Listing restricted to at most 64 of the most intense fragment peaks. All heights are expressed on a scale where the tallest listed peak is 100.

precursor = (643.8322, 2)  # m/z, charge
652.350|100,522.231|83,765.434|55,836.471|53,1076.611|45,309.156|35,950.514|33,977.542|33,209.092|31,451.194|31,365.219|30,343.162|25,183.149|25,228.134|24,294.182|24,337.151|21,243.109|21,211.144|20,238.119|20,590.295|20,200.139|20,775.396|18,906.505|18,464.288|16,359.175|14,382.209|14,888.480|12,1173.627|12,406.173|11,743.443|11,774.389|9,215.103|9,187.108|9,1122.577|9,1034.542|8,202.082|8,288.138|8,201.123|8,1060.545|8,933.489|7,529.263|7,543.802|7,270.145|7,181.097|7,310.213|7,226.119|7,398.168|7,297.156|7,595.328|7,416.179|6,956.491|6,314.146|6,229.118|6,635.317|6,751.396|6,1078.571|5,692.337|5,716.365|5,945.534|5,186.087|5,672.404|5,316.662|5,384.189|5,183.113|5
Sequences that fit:
1) (pyro)-EPGANAIGMVAFK (75%)
2) other (25%)
Observed mass: 1285.650 Da
Marked peaks:
* 181.097 = a2
* 186.087 = int. AN
* 209.092 = b2
* 226.119 = int. PGA
* 238.119 = a3
* 243.109 = int. GAN
* 288.138 = int. GMV
* 294.182 = y2
* 309.156 = a4
* 314.146 = int. GANA
* 337.151 = b4
* 359.175 = int. GMVA
* 365.219 = y3
* 451.194 = b5
* 464.288 = y4
* 522.231 = b6
* 595.328 = y5
* 635.317 = b7
* 652.350 = y6
* 692.337 = b8
* 765.434 = y7
* 836.471 = y8
* 933.489 = y9-NH3
* 950.514 = y9
* 1078.571 = y11

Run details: The specimen is from Saccharomyces cerevisiae. Experimental condition: material: affinity pull-down eluate. enzyme=trypsin. Source instrument: Orbitrap Fusion Lumos. Fragment m/z values are singly charged equivalents where a charge could be assigned, and as recorded otherwise.